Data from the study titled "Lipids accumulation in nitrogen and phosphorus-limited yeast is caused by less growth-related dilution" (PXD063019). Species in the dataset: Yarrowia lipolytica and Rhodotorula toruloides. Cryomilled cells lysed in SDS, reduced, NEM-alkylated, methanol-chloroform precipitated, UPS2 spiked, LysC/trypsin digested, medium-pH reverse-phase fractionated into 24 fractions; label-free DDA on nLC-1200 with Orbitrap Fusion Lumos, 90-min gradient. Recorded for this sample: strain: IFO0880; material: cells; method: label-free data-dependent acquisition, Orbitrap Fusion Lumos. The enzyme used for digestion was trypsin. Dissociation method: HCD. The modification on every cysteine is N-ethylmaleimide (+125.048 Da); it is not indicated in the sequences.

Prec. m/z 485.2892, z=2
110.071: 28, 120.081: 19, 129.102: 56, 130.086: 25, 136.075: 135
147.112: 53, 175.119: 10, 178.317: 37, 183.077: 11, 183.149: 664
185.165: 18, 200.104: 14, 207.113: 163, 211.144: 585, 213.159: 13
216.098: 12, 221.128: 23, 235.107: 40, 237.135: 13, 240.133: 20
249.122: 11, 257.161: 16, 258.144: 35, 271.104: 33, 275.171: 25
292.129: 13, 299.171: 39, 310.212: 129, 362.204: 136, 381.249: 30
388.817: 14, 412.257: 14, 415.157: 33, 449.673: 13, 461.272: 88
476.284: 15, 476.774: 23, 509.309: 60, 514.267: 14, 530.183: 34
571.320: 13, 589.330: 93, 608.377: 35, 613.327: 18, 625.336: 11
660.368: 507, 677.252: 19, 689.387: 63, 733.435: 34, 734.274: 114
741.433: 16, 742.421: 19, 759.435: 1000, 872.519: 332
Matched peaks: y1 +K = 147.11; y2 +Q = 275.17; y3 +S = 362.20; y4 +V = 461.27; y5 +Q = 589.33; y6 +A = 660.37; y7 +V = 759.44; y8 +L = 872.52; b2 +PL = 211.14; b3 +V = 310.21; b4 +A = 381.25; b5 +Q = 509.31; b6 +V = 608.38; y1-H2O = 129.10; y1-NH3 = 130.09; y2-H2O = 257.16; y2-NH3 = 258.14; y5-H2O = 571.32; a2 = 183.15; p-H2O++ = 476.28; p-NH3++ = 476.77; internal LV-CO = 185.17; internal AQ = 200.10; internal LV = 213.16; internal SQ = 216.10; internal VAQ = 299.17; internal LVAQ = 412.26
Match: PLVAQVSQK (99%)
Modified residues: none | Precursor error: -1.7 ppm | Intensity explained: 81% | Cleavages seen: 8 of 8 | Precursor neutral mass: 968.564 Da | Residues whose order the peaks leave open: none